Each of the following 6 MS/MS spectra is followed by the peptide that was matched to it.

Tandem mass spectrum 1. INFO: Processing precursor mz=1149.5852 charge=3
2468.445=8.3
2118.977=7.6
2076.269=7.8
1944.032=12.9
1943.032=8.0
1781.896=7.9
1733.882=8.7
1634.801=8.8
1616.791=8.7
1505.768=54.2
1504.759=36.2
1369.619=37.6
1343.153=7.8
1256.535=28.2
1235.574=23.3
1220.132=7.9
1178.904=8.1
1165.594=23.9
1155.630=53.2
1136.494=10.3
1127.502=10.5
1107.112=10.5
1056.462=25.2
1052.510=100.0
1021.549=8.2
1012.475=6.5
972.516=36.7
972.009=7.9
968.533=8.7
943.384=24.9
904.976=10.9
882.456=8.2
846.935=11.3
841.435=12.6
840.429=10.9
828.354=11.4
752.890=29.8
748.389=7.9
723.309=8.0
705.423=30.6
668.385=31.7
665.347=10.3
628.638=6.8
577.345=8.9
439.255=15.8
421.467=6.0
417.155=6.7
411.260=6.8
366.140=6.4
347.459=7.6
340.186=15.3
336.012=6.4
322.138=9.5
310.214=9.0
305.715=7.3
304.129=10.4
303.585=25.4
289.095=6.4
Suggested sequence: (+43.01)-ARYASIC(+57.02)QQNGIVPIVEPEILPDGDHDLKR (0.90)
Monoisotopic mass: 3445.7412 Da
Share of listed intensity explained: 46%
Bond coverage: 8 of 29
Order not fixed by the main ion series: A1-N10, G11-I12, P14-E17, P18-I20, P22-D23, G24-D25, H26-R30
Annotation:
2468.445=8.3 [?]
2118.977=7.6 [?]
2076.269=7.8 [?]
1944.032=12.9 [y17 isotope]
1943.032=8.0 [y17]
1781.896=7.9 [?]
1733.882=8.7 [?]
1634.801=8.8 [?]
1616.791=8.7 [y14-17]
1505.768=54.2 [b13 isotope]
1504.759=36.2 [b13]
1369.619=37.6 [?]
1343.153=7.8 [?]
1256.535=28.2 [?]
1235.574=23.3 [b10]
1220.132=7.9 [?]
1178.904=8.1 [?]
1165.594=23.9 [y10]
1155.630=53.2 [?]
1136.494=10.3 [?]
1127.502=10.5 [?]
1107.112=10.5 [?]
1056.462=25.2 [?]
1052.510=100.0 [y9]
1021.549=8.2 [y18^2]
1012.475=6.5 [?]
972.516=36.7 [?]
972.009=7.9 [b17^2]
968.533=8.7 [?]
943.384=24.9 [?]
904.976=10.9 [?]
882.456=8.2 [?]
846.935=11.3 [?]
841.435=12.6 [?]
840.429=10.9 [y7]
828.354=11.4 [?]
752.890=29.8 [y13^2]
748.389=7.9 [?]
723.309=8.0 [?]
705.423=30.6 [?]
668.385=31.7 [y5]
665.347=10.3 [internal PIVEPE]
628.638=6.8 [?]
577.345=8.9 [?]
439.255=15.8 [internal PIVE]
421.467=6.0 [?]
417.155=6.7 [internal C(+57.02)QQ]
411.260=6.8 [?]
366.140=6.4 [?]
347.459=7.6 [?]
340.186=15.3 [internal PEI]
336.012=6.4 [?]
322.138=9.5 [internal YAS]
310.214=9.0 [internal IVP]
305.715=7.3 [?]
304.129=10.4 [internal YAS-18]
303.585=25.4 [?]
289.095=6.4 [?]

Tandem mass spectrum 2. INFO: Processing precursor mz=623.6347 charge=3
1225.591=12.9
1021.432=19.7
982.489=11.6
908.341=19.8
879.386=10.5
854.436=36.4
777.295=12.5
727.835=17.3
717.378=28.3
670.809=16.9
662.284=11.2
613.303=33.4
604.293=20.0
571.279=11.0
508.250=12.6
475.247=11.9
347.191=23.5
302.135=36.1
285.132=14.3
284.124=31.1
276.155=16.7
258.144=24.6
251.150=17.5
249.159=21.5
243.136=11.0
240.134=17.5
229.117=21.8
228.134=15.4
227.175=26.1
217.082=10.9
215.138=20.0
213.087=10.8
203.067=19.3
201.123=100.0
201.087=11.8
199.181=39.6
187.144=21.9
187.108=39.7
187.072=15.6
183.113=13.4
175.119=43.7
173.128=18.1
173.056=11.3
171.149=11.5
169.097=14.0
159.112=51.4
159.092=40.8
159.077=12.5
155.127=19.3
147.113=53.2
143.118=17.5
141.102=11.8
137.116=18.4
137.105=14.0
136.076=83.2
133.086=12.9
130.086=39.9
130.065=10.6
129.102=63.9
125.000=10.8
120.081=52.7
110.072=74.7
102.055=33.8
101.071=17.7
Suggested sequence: VSDINN(+0.98)GWQHLEQAEK (0.95)
Monoisotopic mass: 1867.8701 Da
Share of listed intensity explained: 48%
Bond coverage: 13 of 15
Organism: Homo sapiens
Order not fixed by the main ion series: V1-S2, G7-W8
Annotation:
1225.591=12.9 [y10]
1021.432=19.7 [?]
982.489=11.6 [y8]
908.341=19.8 [?]
879.386=10.5 [?]
854.436=36.4 [y7]
777.295=12.5 [?]
727.835=17.3 [y12^2]
717.378=28.3 [y6]
670.809=16.9 [y11^2]
662.284=11.2 [?]
613.303=33.4 [y10^2]
604.293=20.0 [y5]
571.279=11.0 [?]
508.250=12.6 [internal QHLE]
475.247=11.9 [y4]
347.191=23.5 [y3]
302.135=36.1 [b3]
285.132=14.3 [?]
284.124=31.1 [b3-18]
276.155=16.7 [y2]
258.144=24.6 [y2-18]
251.150=17.5 [?]
249.159=21.5 [?]
243.136=11.0 [?]
240.134=17.5 [?]
229.117=21.8 [?]
228.134=15.4 [?]
227.175=26.1 [?]
217.082=10.9 [?]
215.138=20.0 [?]
213.087=10.8 [?]
203.067=19.3 [?]
201.123=100.0 [?]
201.087=11.8 [?]
199.181=39.6 [?]
187.144=21.9 [?]
187.108=39.7 [b2]
187.072=15.6 [?]
183.113=13.4 [?]
175.119=43.7 [?]
173.128=18.1 [?]
173.056=11.3 [?]
171.149=11.5 [?]
169.097=14.0 [b2-18]
159.112=51.4 [a2]
159.092=40.8 [imm W]
159.077=12.5 [?]
155.127=19.3 [?]
147.113=53.2 [y1]
143.118=17.5 [?]
141.102=11.8 [?]
137.116=18.4 [?]
137.105=14.0 [?]
136.076=83.2 [?]
133.086=12.9 [?]
130.086=39.9 [y1-17]
130.065=10.6 [?]
129.102=63.9 [y1-18]
125.000=10.8 [?]
120.081=52.7 [?]
110.072=74.7 [imm H]
102.055=33.8 [imm E]
101.071=17.7 [imm Q]

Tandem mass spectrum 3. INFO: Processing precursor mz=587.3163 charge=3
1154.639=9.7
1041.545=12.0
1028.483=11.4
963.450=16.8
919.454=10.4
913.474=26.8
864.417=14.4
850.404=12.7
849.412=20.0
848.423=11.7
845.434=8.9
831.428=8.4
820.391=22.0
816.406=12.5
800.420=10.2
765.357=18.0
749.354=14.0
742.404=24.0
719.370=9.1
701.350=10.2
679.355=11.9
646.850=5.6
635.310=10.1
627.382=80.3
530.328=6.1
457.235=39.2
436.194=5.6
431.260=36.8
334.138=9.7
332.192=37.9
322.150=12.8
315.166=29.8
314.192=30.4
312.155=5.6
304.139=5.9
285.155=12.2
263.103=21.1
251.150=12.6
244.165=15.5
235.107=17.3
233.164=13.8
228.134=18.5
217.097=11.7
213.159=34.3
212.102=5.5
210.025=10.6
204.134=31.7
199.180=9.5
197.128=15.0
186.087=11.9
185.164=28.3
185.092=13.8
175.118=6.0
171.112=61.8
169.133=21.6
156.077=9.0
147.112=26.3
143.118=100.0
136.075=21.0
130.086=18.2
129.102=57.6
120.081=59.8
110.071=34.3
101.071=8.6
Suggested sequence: VANPSHLEAVDPVVQGK (0.99)
Monoisotopic mass: 1758.9264 Da
Share of listed intensity explained: 59%
Bond coverage: 13 of 16
Organism: Homo sapiens
Order not fixed by the main ion series: V1-A2, P4-H6
Annotation:
1154.639=9.7 [y11]
1041.545=12.0 [y10]
1028.483=11.4 [?]
963.450=16.8 [?]
919.454=10.4 [b9]
913.474=26.8 [?]
864.417=14.4 [?]
850.404=12.7 [?]
849.412=20.0 [?]
848.423=11.7 [b8]
845.434=8.9 [?]
831.428=8.4 [?]
820.391=22.0 [?]
816.406=12.5 [?]
800.420=10.2 [?]
765.357=18.0 [?]
749.354=14.0 [?]
742.404=24.0 [y7]
719.370=9.1 [?]
701.350=10.2 [?]
679.355=11.9 [?]
646.850=5.6 [?]
635.310=10.1 [internal PSHLEA]
627.382=80.3 [y6]
530.328=6.1 [y5]
457.235=39.2 [?]
436.194=5.6 [internal NPSH]
431.260=36.8 [y4]
334.138=9.7 [?]
332.192=37.9 [y3]
322.150=12.8 [internal PSH]
315.166=29.8 [y3-17]
314.192=30.4 [y6^2]
312.155=5.6 [internal VDP]
304.139=5.9 [internal PSH-18]
285.155=12.2 [b3]
263.103=21.1 [?]
251.150=12.6 [internal HL]
244.165=15.5 [?]
235.107=17.3 [?]
233.164=13.8 [?]
228.134=18.5 [internal VQ]
217.097=11.7 [?]
213.159=34.3 [?]
212.102=5.5 [internal NP]
210.025=10.6 [?]
204.134=31.7 [y2]
199.180=9.5 [?]
197.128=15.0 [internal PV]
186.087=11.9 [internal AN]
185.164=28.3 [?]
185.092=13.8 [internal PS]
175.118=6.0 [?]
171.112=61.8 [b2]
169.133=21.6 [internal PV-28]
156.077=9.0 [?]
147.112=26.3 [y1]
143.118=100.0 [a2]
136.075=21.0 [?]
130.086=18.2 [y1-17]
129.102=57.6 [y1-18]
120.081=59.8 [?]
110.071=34.3 [imm H]
101.071=8.6 [imm Q]

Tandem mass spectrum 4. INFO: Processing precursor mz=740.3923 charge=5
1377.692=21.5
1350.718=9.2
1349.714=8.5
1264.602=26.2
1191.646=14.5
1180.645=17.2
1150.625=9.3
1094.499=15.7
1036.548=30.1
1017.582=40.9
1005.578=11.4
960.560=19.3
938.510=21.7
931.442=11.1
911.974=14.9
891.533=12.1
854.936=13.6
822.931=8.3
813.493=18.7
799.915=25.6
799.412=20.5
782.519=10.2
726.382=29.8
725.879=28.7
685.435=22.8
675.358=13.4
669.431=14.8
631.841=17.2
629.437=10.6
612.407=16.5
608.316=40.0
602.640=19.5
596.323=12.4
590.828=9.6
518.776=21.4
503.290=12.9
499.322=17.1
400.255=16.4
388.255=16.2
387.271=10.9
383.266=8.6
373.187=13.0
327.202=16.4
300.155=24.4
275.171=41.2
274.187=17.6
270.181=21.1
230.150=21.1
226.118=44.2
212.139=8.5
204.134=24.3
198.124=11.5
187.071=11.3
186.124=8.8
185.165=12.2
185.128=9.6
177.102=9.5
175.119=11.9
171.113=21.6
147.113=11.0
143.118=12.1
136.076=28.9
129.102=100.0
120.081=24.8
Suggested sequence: TKGLVLGIYSKEKEDDVPQFTSAGENFDKLLAGK (0.99)
Monoisotopic mass: 3696.9251 Da
Share of listed intensity explained: 68%
Bond coverage: 19 of 33
Organism: Homo sapiens
Order not fixed by the main ion series: T1-K2, G3-L4, Y9-V17, P18-Q19, G24-E25, F27-D28, K29-L30
Annotation:
1377.692=21.5 [?]
1350.718=9.2 [y13 isotope]
1349.714=8.5 [y13]
1264.602=26.2 [?]
1191.646=14.5 [y11]
1180.645=17.2 [?]
1150.625=9.3 [?]
1094.499=15.7 [?]
1036.548=30.1 [?]
1017.582=40.9 [?]
1005.578=11.4 [y9]
960.560=19.3 [?]
938.510=21.7 [b17^2]
931.442=11.1 [?]
911.974=14.9 [y17^2]
891.533=12.1 [y8]
854.936=13.6 [y16-17^2]
822.931=8.3 [?]
813.493=18.7 [?]
799.915=25.6 [y15^2 isotope]
799.412=20.5 [y15^2]
782.519=10.2 [b8]
726.382=29.8 [y14^2 isotope]
725.879=28.7 [y14^2]
685.435=22.8 [?]
675.358=13.4 [y13^2]
669.431=14.8 [b7]
631.841=17.2 [y12^2]
629.437=10.6 [y6]
612.407=16.5 [b6]
608.316=40.0 [y17^3]
602.640=19.5 [?]
596.323=12.4 [y11^2]
590.828=9.6 [?]
518.776=21.4 [?]
503.290=12.9 [y9^2]
499.322=17.1 [b5]
400.255=16.4 [b4]
388.255=16.2 [y4]
387.271=10.9 [?]
383.266=8.6 [internal GLVL]
373.187=13.0 [internal PQF]
327.202=16.4 [?]
300.155=24.4 [?]
275.171=41.2 [y3]
274.187=17.6 [?]
270.181=21.1 [internal GLV]
230.150=21.1 [b2]
226.118=44.2 [internal PQ]
212.139=8.5 [b2-18]
204.134=24.3 [y2]
198.124=11.5 [internal PQ-28]
187.071=11.3 [internal GE]
186.124=8.8 [y2-18]
185.165=12.2 [?]
185.128=9.6 [internal LA]
177.102=9.5 [?]
175.119=11.9 [?]
171.113=21.6 [internal GL]
147.113=11.0 [y1]
143.118=12.1 [internal GL-28]
136.076=28.9 [imm Y]
129.102=100.0 [y1-18]
120.081=24.8 [imm F]

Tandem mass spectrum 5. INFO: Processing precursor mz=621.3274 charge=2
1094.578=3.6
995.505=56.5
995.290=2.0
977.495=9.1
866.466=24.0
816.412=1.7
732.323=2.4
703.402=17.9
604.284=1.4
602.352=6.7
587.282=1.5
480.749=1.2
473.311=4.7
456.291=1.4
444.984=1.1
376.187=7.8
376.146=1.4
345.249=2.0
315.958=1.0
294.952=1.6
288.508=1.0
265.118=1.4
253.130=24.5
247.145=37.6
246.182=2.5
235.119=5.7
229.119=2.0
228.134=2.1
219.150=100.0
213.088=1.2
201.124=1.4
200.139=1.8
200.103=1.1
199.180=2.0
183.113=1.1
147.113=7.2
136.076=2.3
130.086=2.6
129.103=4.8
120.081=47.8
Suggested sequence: FVEYTEQVVK (0.99)
Monoisotopic mass: 1240.6340 Da
Share of listed intensity explained: 87%
Bond coverage: 9 of 9
Order not fixed by the main ion series: none
Annotation:
1094.578=3.6 [y9]
995.505=56.5 [y8]
995.290=2.0 [?]
977.495=9.1 [y8-18]
866.466=24.0 [y7]
816.412=1.7 [?]
732.323=2.4 [?]
703.402=17.9 [y6]
604.284=1.4 [?]
602.352=6.7 [y5]
587.282=1.5 [?]
480.749=1.2 [?]
473.311=4.7 [y4]
456.291=1.4 [?]
444.984=1.1 [?]
376.187=7.8 [b3]
376.146=1.4 [?]
345.249=2.0 [y3]
315.958=1.0 [?]
294.952=1.6 [?]
288.508=1.0 [?]
265.118=1.4 [internal YT]
253.130=24.5 [?]
247.145=37.6 [b2]
246.182=2.5 [y2]
235.119=5.7 [?]
229.119=2.0 [internal VE]
228.134=2.1 [internal QV]
219.150=100.0 [a2]
213.088=1.2 [?]
201.124=1.4 [internal VE-28]
200.139=1.8 [internal QV-28]
200.103=1.1 [?]
199.180=2.0 [?]
183.113=1.1 [?]
147.113=7.2 [y1]
136.076=2.3 [imm Y]
130.086=2.6 [y1-17]
129.103=4.8 [y1-18]
120.081=47.8 [imm F]

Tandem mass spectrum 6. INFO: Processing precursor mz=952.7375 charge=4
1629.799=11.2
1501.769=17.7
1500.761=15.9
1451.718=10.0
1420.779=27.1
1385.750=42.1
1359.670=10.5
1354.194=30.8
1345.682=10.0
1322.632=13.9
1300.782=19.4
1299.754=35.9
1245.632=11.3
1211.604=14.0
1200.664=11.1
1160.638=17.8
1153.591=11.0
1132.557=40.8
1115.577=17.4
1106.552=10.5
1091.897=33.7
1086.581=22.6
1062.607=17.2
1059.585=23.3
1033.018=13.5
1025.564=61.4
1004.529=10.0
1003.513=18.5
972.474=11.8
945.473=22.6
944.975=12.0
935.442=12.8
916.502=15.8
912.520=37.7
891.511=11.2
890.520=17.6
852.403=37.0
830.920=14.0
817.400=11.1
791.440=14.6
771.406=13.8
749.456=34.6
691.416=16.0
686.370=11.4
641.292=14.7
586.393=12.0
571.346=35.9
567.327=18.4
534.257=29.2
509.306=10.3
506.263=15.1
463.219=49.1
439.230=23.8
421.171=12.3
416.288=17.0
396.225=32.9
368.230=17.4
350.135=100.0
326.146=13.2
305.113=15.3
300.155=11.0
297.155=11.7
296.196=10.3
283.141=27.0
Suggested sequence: DAYLAPNNLKPVVAEFYGSKEDPQTFYYAVAVVK picked at isotope +1 (0.90)
Monoisotopic mass: 3805.9243 Da
Share of listed intensity explained: 51%
Bond coverage: 14 of 33
Organism: Homo sapiens
Order not fixed by the main ion series: D1-Y3, P6-L9, P11-E15, Y17-D22, P23-Q24, A29-V30, A31-K34
Annotation:
1629.799=11.2 [?]
1501.769=17.7 [?]
1500.761=15.9 [?]
1451.718=10.0 [?]
1420.779=27.1 [?]
1385.750=42.1 [y12]
1359.670=10.5 [?]
1354.194=30.8 [y24^2]
1345.682=10.0 [y24-17^2]
1322.632=13.9 [?]
1300.782=19.4 [?]
1299.754=35.9 [?]
1245.632=11.3 [?]
1211.604=14.0 [b22^2]
1200.664=11.1 [?]
1160.638=17.8 [y10]
1153.591=11.0 [?]
1132.557=40.8 [?]
1115.577=17.4 [y30^3]
1106.552=10.5 [y19^2]
1091.897=33.7 [y29^3]
1086.581=22.6 [?]
1062.607=17.2 [?]
1059.585=23.3 [y9]
1033.018=13.5 [y18^2]
1025.564=61.4 [?]
1004.529=10.0 [?]
1003.513=18.5 [?]
972.474=11.8 [b9]
945.473=22.6 [b17-17^2 isotope]
944.975=12.0 [b17-17^2]
935.442=12.8 [?]
916.502=15.8 [?]
912.520=37.7 [y8]
891.511=11.2 [?]
890.520=17.6 [?]
852.403=37.0 [?]
830.920=14.0 [?]
817.400=11.1 [?]
791.440=14.6 [?]
771.406=13.8 [?]
749.456=34.6 [y7]
691.416=16.0 [?]
686.370=11.4 [?]
641.292=14.7 [?]
586.393=12.0 [y6]
571.346=35.9 [?]
567.327=18.4 [internal PNNLK]
534.257=29.2 [b5]
509.306=10.3 [?]
506.263=15.1 [a5]
463.219=49.1 [b4]
439.230=23.8 [internal PNNL]
421.171=12.3 [?]
416.288=17.0 [y4]
396.225=32.9 [internal LAPN]
368.230=17.4 [?]
350.135=100.0 [b3]
326.146=13.2 [internal PNN]
305.113=15.3 [?]
300.155=11.0 [internal VAE]
297.155=11.7 [?]
296.196=10.3 [internal PVV]
283.141=27.0 [internal APN]

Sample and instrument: Organism of origin: Homo sapiens. These are HCD spectra.